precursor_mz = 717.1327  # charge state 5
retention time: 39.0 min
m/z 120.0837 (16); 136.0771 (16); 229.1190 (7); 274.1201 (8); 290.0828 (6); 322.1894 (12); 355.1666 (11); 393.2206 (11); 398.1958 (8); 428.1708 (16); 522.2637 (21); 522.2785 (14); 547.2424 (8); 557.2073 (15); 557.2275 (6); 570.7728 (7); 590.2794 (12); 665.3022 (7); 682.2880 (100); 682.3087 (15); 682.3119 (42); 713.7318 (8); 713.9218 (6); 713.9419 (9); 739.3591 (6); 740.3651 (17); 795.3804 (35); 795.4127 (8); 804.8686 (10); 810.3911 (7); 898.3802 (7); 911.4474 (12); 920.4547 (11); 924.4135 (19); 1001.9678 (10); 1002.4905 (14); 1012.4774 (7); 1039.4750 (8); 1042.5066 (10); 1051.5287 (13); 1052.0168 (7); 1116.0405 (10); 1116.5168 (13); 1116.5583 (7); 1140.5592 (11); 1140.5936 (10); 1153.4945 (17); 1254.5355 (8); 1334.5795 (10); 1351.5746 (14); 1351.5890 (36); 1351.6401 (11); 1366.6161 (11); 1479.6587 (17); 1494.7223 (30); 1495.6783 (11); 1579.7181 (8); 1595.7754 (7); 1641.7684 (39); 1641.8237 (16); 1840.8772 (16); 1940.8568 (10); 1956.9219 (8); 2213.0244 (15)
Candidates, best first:
- KLC(cam)MAALSHQPQEFPTYVEPTNDEIC(cam)EAFR: 99%
Modified residues: carbamidomethylation on C3 and carbamidomethylation on C26; Precursor mass error: -4.3 ppm; Explained intensity: 58%; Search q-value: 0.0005; Source protein: Vitamin D-binding protein (Gc, P21614); Protein's organism: Mus musculus; Observed mass: 3580.627 Da; Residues whose order the peaks leave open: K1-Q10, P11-E13, P15-T16, N22-D23, F29-R30
Fragment annotation: 682.29 is y5, 1641.77 is b14, 1351.59 is y11, 795.38 is y6, 1494.72 is b13, 522.26 is y4, 924.41 is y7, 1153.49 is y9, 120.08 is imm F, 136.08 is imm Y, 2213.02 is b19-18, 1051.53 is b18(2+), 590.28 is internal-PTYVE, 322.19 is y2, 911.45 is b16-18(2+), 920.45 is b16(2+), 393.22 is y3, 1140.56 is b10, 1940.86 is y16, 1116.04 is b19(2+), 1042.51 is b18-18(2+), 1334.58 is y11-17, 1001.97 is b17(2+), 398.20 is y6(2+), 1254.54 is y10, 274.12 is internal-LC(cam), 713.73 is precursor-17(5+), 1579.72 is y13, 810.39 is b21(3+), 229.12 is internal-VE, 739.36 is b13-17(2+)

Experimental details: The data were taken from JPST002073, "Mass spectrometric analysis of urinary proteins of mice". The origin of the sample is Mus musculus. Conditions of this sample: material: urine. Enzyme used for proteolysis: trypsin. MS instrument: TripleTOF 5600.